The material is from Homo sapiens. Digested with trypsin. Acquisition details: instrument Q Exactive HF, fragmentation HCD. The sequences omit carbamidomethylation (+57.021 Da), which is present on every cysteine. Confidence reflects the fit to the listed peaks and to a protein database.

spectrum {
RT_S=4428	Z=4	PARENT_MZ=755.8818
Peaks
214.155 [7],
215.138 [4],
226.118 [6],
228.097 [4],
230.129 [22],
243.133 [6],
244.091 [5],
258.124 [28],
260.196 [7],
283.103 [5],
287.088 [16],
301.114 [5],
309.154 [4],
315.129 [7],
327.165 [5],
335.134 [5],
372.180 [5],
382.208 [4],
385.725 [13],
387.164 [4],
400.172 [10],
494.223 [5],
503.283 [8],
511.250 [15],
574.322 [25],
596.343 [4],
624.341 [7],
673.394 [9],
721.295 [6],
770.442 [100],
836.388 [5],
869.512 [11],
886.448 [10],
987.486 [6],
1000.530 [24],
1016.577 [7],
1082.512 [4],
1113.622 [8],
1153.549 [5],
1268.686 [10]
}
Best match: AWEGNYLASKPDTPQTSGTFVPVANELK
Estimated probability: 90%
Molecular formula: C136H206N34O44
Calculated mass: 3019.4927 Da
Share of listed intensity explained: 72%
Bond coverage: 10 of 27
Protein match: Unconventional myosin-Id (MYO1D, O94832)
Protein positions: 822-849
Taxon: Homo sapiens
Precursor neutral mass: 3019.498 Da
Residues the ladder does not order: A1-W2, G4-Y6, L7-T19, N25-E26, L27-K28
Marked peaks: 770.44 = y7+ | 258.12 = b2+ | 574.32 = y5+ | 230.13 = a2+ | 511.25 = PVANE internal | 385.73 = y7++ | 869.51 = y8+ | 673.39 = y6+ | 503.28 = y4+ | 624.34 = PVANEL internal | 1016.58 = y9+ | 315.13 = ANE internal | 260.20 = y2+ | 243.13 = EL internal | 226.12 = PQ internal | 721.30 = b6+ | 327.17 = TPQ internal | 301.11 = EGN internal | 244.09 = NE internal | 283.10 = EGN-H2O internal | 335.13 = GNY internal | 387.16 = b3+ | 309.15 = TPQ-H2O internal | 382.21 = PVAN internal | 215.14 = EL-CO internal